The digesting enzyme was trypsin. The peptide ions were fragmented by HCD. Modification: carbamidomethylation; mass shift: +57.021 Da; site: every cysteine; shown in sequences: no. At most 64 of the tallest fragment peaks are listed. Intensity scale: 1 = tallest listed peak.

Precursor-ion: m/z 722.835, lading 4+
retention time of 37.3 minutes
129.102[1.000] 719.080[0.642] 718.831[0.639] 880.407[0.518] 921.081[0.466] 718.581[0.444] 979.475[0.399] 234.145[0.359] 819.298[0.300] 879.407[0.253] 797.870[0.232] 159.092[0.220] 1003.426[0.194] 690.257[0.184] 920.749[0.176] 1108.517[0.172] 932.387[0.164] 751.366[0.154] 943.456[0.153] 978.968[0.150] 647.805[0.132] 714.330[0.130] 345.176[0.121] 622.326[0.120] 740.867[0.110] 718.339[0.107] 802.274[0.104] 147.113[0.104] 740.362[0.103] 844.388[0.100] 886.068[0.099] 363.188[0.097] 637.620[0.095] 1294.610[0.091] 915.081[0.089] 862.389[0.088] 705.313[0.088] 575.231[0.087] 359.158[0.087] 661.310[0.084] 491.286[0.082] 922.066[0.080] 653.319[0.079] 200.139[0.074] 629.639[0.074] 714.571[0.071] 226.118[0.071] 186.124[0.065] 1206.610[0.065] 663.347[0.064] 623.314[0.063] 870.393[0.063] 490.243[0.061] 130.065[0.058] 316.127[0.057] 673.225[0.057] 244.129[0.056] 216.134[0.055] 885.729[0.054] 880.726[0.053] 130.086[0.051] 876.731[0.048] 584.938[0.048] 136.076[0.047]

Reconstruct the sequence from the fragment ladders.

For the precursor at m/z 722.835 in charge state 4+, the neutral mass is 2887.311 Da.

Take water plus a proton (19.018) as the start and read the y series from the C-terminus:
y1 147.113: +128.095 = K
y2 234.145: +87.032 = S
y3 363.188: +129.043 = E
y4 491.286: +128.098 = K
y5 622.326: +131.040 = M
y6 751.366: +129.040 = E
y7 880.407: +129.041 = E
y8 979.475: +99.068 = V
y9 1108.517: +129.042 = E
y10 1294.610: +186.093 = W
End of the y ladder to MH+: 1593.71 = residues left unassigned

Reading the b ions from the N-terminus, with a proton (1.007) as the start:
b2 244.129: +243.122 = a gap (could be D + K, or R + S, in either order)
b3 359.158: +115.029 = D
b5 575.231: +216.073 = a gap (could be D + T, or E + S, in either order)
b6 690.257: +115.026 = D
b7 819.298: +129.041 = E
b8 932.387: +113.089 = L/I
b9 1003.426: +71.039 = A

Between the cleavages of b 1003.426 and y 1294.610, by the precursor mass: 591.29 = residues left unassigned

So far the sequence reads [gap 243.122]D[gap 216.073]DELA[gap 591.29]WEVEEMKESK, with masses in place of the unread parts. I and L are not distinguished.

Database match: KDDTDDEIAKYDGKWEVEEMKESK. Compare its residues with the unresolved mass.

243.122 = KD (calculated 243.122)
216.073 = TD (calculated 216.075)
591.29 = KYDGK (calculated 591.302)
Total: 2887.307 Da calculated, 2887.311 Da from the precursor.

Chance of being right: 99%
Peak annotations:
ion	m/z
y(1)-H2O	129.10
y(1)-NH3	130.09
immonium Y	136.08
y(1)	147.11
immonium W	159.09
internal GK	186.12
internal AK	200.14
a(2)	216.13
b(2)-H2O	226.12
y(2)	234.15
b(2)	244.13
internal WE	316.13
y(3)-H2O	345.18
b(3)	359.16
y(3)	363.19
y(8)^2	490.24
y(4)	491.29
b(5)	575.23
y(5)	622.33
b(11)^2	647.81
b(6)-NH3	673.23
b(6)	690.26
b(12)^2	705.31
precursor-H2O^4	718.34
precursor-NH3^4	718.58
precursor-NH3^4 M+1	718.83
precursor-NH3^4 M+2	719.08
y(12)^2	740.36
y(12)^2 M+1	740.87
y(6)	751.37
b(14)^2	797.87
b(7)-NH3	802.27
b(7)	819.30
y(7)-H2O	862.39
y(14)-H2O^2	870.39
y(14)^2	879.41
y(7)	880.41
b(22)^3	885.73
b(22)^3 M+1	886.07
y(23)^3	920.75
y(23)^3 M+1	921.08
b(8)	932.39
y(15)^2	943.46
y(16)^2	978.97
y(8)	979.48
b(9)	1003.43
y(9)	1108.52
y(10)	1294.61